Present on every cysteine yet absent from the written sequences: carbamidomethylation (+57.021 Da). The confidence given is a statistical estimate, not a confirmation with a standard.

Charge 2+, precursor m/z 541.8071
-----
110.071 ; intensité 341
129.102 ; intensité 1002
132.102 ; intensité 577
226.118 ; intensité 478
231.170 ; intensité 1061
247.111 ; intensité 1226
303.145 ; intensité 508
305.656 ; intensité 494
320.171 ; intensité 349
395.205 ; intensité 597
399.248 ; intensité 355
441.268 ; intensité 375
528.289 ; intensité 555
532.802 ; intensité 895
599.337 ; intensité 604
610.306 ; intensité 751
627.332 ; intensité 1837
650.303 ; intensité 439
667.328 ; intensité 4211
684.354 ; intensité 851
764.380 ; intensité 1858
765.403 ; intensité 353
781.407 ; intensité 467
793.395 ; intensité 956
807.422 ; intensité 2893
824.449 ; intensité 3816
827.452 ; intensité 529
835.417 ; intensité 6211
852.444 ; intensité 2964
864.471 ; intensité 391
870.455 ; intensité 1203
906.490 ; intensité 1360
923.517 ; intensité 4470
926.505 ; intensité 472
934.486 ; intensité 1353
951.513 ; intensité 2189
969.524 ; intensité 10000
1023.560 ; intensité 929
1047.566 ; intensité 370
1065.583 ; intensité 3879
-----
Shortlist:
#1 RQRGEGPAVL (0.99)
Mods: none
Molecular formula: C45H79N17O14
Mass error: +0.4 ppm
Share of listed intensity explained: 56%
Source protein: RNA helicase (ddx-17, Q9XUW5)
Organism: Caenorhabditis elegans
Measured neutral mass: 1081.600 Da
Specificity: one end was not made by the enzyme
What each peak is: y1+ +L 132.102, y2+ +V 231.170, y9+ 926.505, b3+ +RQR 441.268, b5+ +GE 627.332, b6+ +G 684.354, b7+ +P 781.407, b8+ +A 852.444, b9+ +V 951.513, b5-NH3+ 610.306, b5-NH3++ 305.656, b6-NH3+ 667.328, b7-NH3+ 764.380, b8-NH3+ 835.417, b9-NH3+ 934.486, a5+ 599.337, a8+ 824.449, a9+ 923.517, precursor-H2O++ 532.802, int GPA 226.118

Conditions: Organism of origin: Caenorhabditis elegans. The sample: strain: syp-4::ha(ie29); gfp::cosa-1(meIs8); genotype: HA-tagged SYP-4, GFP-tagged COSA-1; material: meiotic nuclei from germline; time: young adult (48 hours after L1); medium: peptone-enriched nematode growth medium with E. coli OP50; treatment: bait: anti-HA antibody (SYP-4::HA); extract: anti-HA immunoprecipitation, in-gel digestion. Enzyme used for proteolysis: chymotrypsin.